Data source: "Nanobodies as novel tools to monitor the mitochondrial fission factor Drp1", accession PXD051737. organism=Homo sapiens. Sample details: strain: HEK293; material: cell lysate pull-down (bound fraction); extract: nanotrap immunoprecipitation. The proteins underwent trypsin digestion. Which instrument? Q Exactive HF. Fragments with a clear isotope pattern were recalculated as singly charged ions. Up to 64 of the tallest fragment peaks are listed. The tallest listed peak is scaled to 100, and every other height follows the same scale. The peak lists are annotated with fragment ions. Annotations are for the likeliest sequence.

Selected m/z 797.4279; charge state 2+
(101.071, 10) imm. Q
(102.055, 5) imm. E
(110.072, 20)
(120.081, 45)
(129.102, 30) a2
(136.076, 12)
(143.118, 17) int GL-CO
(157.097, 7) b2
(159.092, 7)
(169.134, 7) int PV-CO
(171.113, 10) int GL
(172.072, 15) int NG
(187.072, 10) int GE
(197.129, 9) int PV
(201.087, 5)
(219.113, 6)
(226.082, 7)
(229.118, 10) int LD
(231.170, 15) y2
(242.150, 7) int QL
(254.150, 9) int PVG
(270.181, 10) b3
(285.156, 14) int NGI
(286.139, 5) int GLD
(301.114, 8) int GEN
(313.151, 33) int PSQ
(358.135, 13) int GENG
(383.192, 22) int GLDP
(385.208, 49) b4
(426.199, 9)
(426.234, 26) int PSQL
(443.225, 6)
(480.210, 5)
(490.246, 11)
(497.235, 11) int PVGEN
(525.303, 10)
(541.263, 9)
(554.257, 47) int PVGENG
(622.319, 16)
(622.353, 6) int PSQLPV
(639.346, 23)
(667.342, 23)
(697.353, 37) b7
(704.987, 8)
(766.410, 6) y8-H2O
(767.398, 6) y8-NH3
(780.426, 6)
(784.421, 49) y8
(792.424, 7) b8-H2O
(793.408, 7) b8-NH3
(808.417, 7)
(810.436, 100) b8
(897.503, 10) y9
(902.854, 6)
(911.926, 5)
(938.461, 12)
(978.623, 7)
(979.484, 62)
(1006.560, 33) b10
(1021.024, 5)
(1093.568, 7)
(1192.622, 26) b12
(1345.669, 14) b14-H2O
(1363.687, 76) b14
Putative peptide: VGLDPSQLPVGENGIV, 99%
PTMs: none; Mass error: +0.2 ppm; Intensity explained: 70%; Backbone bonds with an ion: 8 of 15; Source protein: Methylthioribulose-1-phosphate dehydratase (APIP, Q96GX9); Species: Homo sapiens; Stretches of unproven order: V1-G2, P5-Q7, P9-V10, G11-E12, N13-G14, I15-V16